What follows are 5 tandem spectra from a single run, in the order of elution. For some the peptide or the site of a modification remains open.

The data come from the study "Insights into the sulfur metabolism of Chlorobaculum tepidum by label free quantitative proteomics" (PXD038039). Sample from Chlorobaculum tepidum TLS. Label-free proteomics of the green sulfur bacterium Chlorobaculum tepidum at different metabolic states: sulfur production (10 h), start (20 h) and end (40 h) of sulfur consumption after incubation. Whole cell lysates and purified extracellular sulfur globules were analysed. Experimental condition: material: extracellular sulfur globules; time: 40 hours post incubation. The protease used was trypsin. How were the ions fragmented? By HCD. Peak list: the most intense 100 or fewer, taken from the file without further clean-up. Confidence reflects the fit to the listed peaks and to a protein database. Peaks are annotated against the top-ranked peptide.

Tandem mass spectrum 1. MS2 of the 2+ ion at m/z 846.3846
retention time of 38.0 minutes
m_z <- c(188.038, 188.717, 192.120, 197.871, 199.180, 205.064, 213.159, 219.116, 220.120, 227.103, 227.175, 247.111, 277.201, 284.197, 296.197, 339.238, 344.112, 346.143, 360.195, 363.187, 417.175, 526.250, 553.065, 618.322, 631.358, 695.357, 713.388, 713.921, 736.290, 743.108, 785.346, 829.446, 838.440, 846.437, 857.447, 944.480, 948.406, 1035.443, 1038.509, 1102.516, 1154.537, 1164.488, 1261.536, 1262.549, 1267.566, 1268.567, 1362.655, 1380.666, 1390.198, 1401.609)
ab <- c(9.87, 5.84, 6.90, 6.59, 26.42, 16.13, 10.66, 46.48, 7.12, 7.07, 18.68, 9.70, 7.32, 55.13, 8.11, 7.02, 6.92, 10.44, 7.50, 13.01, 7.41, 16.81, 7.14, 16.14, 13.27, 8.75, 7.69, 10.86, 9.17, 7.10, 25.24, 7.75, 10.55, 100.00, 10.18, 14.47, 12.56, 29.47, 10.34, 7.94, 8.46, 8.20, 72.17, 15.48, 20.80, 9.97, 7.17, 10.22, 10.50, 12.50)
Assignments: [(1261.536, "y10"), (284.197, "b3"), (1035.443, "y8"), (199.180, "a2"), (785.346, "y6"), (227.175, "b2"), (526.250, "y4"), (205.064, "int GM(+15.99)"), (1262.549, "y10 isotope"), (363.187, "y3"), (948.406, "y7"), (736.290, "int PESYGW(+15.99)"), (1164.488, "y9"), (1102.516, "b10-CH4SO"), (227.103, "int PE")]
Putative IDs:
1. LLGM(+15.99)PESYGW(+15.99)YSEK | 0.75

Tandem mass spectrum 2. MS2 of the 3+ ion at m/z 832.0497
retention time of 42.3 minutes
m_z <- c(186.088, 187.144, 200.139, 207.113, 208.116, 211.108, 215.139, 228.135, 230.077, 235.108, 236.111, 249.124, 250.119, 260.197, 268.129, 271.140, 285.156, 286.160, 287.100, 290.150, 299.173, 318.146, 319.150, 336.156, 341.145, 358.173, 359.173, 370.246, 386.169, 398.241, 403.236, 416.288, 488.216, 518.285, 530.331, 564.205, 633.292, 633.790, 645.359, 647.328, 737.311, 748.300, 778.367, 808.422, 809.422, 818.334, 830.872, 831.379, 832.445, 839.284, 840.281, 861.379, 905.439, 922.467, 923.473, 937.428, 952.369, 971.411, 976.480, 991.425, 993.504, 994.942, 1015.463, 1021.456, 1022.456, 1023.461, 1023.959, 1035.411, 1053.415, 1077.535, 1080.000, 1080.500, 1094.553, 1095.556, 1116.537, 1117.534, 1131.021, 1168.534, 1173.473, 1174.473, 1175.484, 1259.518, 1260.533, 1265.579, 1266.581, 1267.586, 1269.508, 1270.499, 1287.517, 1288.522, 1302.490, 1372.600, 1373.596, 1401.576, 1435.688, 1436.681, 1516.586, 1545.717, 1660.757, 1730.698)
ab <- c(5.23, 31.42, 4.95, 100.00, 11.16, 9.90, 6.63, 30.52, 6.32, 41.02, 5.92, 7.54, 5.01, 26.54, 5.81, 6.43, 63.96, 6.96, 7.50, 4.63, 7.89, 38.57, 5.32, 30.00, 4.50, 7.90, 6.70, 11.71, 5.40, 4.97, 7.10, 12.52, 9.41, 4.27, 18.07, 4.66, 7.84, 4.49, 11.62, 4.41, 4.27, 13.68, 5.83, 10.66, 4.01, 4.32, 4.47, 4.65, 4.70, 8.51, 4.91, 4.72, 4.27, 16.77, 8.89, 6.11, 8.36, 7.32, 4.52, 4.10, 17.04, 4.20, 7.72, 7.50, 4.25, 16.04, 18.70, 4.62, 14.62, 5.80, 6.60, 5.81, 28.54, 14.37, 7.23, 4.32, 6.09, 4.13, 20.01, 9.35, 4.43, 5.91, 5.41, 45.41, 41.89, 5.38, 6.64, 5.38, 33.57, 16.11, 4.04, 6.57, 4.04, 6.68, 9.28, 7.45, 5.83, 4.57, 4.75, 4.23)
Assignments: [(207.113, "a2"), (235.108, "b2"), (318.146, "b3-H2O"), (1287.517, "b12"), (187.144, "int TI-CO"), (228.135, "int NI"), (336.156, "b3"), (1094.553, "y10"), (260.197, "y2"), (1173.473, "b11"), (1023.959, "y19 2+ isotope"), (530.331, "y5"), (993.504, "y9"), (922.467, "y8"), (1288.522, "b12 isotope"), (1023.461, "y19 2+"), (1095.556, "y10 isotope"), (416.288, "y4"), (645.359, "y6"), (208.116, "a2 isotope"), (808.422, "y7"), (1174.473, "b11 isotope"), (923.473, "y8 isotope"), (249.124, "int FT"), (287.100, "int GDN"), (1269.508, "b12-H2O"), (215.139, "int TI"), (1080.000, "y20 2+"), (271.140, "int NGV"), (230.077, "int DN"), (937.428, "y17 2+"), (236.111, "b2 isotope"), (1259.518, "a12"), (1080.500, "y20 2+ isotope"), (1077.535, "y10-NH3"), (386.169, "int GDNV"), (319.150, "b3-H2O isotope"), (186.088, "int AN"), (200.139, "int NI-CO"), (1660.757, "y15"), (1545.717, "y14"), (976.480, "y9-NH3"), (1175.484, "b11 2nd isotope"), (905.439, "y8-NH3"), (994.942, "y18 2+"), (809.422, "y7 isotope")]
Putative IDs:
1. SFTIGDNVDSDNITANYDNGVLK with a sodium ion in place of a proton (+21.982 Da); the site is not settled | 0.90

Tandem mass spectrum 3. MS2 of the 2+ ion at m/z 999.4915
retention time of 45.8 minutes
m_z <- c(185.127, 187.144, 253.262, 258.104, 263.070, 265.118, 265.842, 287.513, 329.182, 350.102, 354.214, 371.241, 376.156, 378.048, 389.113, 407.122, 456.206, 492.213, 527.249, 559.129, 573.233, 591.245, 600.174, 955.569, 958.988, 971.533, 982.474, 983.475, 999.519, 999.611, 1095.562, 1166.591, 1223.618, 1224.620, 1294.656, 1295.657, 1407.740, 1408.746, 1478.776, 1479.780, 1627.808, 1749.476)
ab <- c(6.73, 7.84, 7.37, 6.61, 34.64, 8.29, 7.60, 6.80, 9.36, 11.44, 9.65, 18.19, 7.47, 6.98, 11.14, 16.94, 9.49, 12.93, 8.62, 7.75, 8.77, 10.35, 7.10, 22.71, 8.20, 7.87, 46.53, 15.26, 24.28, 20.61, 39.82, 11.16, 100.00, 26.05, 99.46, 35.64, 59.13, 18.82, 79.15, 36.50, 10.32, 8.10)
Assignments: none made
Putative IDs: not identified

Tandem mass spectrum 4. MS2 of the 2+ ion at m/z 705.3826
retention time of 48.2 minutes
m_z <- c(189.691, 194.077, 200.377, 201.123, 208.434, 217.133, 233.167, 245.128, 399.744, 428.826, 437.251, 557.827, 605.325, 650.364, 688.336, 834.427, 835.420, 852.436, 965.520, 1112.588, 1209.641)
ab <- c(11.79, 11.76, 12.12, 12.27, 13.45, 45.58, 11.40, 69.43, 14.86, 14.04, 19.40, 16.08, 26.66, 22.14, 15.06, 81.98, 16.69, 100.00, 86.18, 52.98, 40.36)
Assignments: [(852.436, "y6"), (965.520, "y7"), (245.128, "int PF"), (1112.588, "y8"), (217.133, "int PF-CO"), (1209.641, "y9"), (605.325, "y9 2+"), (650.364, "y5"), (437.251, "y3"), (201.123, "b2")]
Putative IDs:
1. ISPFLW(+15.99)NVVYR | 0.90
Intensity explained: 68%
Order taken from the database: I1-S2, N7-V8, V9-R11

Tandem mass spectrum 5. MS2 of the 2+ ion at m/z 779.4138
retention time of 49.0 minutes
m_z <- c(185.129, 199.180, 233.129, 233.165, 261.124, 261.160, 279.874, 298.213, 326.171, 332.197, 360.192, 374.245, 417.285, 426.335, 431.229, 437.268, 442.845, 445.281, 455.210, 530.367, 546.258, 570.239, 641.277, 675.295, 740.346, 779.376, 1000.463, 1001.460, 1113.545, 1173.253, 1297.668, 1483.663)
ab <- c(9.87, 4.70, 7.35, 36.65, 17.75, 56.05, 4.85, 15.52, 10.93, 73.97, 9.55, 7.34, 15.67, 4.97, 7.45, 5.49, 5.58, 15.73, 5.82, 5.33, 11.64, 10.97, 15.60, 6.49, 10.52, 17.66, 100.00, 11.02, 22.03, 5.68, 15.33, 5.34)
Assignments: none made
Putative IDs: unidentified